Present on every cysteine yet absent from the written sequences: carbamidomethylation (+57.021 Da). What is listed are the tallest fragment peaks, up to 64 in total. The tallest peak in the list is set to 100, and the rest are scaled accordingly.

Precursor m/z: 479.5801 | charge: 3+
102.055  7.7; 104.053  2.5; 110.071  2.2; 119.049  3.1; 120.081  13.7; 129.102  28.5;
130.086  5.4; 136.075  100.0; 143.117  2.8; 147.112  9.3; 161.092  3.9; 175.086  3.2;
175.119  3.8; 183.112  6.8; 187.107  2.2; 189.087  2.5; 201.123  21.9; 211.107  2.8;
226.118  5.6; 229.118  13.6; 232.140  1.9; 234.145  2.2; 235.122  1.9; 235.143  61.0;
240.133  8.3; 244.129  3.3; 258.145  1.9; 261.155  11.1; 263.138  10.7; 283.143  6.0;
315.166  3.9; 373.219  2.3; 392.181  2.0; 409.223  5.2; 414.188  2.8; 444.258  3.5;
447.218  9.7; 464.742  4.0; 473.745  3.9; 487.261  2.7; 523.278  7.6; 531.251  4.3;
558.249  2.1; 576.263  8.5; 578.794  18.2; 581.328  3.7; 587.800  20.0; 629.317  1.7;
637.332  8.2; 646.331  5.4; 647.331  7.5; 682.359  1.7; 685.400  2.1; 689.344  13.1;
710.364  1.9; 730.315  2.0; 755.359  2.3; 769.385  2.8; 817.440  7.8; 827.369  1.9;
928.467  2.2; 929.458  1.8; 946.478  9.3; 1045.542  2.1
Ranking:
  YVEVEKLEGENK | 0.99
Share of listed intensity explained: 78%; Precursor neutral mass: 1435.718 Da; Order not shown by the fragments: G9-E10
Assigned peaks: y1 (147.112), y2 (261.155), y4 (447.218), y5 (576.263), y6 (689.344), y7 (817.440), y7^2 (409.223), y8 (946.478), y8^2 (473.745), y9 (1045.542), y9^2 (523.278), y10^2 (587.800), y11^2 (637.332), b2 (263.138), b3 (392.181), y1-18 (129.102), y1-17 (130.086), y2-17 (244.129), y5-18 (558.249), y8-18 (928.467), y8-17 (929.458), y8-18^2 (464.742), y10-18^2 (578.794), a2 (235.143), int(VE-28) (201.123), int(VE-18) (211.107), int(VE) (229.118), int(EK-18) (240.133), int(EK) (258.145), E immonium (102.055), Y immonium (136.075)

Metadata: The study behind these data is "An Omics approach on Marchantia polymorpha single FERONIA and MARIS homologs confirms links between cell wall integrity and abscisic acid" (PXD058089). Origin (species): Marchantia polymorpha. Digestion was done with trypsin. Precursors were fragmented using HCD; instrument: Q Exactive Plus.